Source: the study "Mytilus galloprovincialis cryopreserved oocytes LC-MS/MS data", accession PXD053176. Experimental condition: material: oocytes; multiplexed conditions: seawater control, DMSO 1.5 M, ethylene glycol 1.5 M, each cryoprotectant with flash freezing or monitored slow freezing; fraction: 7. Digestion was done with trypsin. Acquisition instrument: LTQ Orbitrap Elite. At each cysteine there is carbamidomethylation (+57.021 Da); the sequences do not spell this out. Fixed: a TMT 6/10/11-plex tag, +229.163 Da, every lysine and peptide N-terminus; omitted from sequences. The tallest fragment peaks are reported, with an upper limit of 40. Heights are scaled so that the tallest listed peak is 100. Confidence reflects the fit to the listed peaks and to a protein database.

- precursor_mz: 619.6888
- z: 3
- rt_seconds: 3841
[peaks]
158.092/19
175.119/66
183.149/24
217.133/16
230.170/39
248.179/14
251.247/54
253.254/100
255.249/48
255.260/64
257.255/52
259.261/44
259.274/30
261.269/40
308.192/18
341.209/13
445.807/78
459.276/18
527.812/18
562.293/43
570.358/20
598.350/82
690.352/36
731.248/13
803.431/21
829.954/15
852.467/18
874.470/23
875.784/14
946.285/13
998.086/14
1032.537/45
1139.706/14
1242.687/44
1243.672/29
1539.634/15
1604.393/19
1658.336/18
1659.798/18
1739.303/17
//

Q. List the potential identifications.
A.
1. TGARPIGTAIQGGTATR, 0.99

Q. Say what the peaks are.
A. 175.12 y_1, 562.29 y_6, 690.35 y_7, 803.43 y_8, 874.47 y_9, 1032.54 y_11, 1242.69 y_13, 459.28 b_3, 308.19 b_4++, 527.81 b_9++, 158.09 y_1-NH3, 598.35 b_4-NH3, 230.17 tag ion

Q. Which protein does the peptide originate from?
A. Intraflagellar transport protein 74 (MGAL_10B066030, A0A8B6GD36), residues 15 to 31.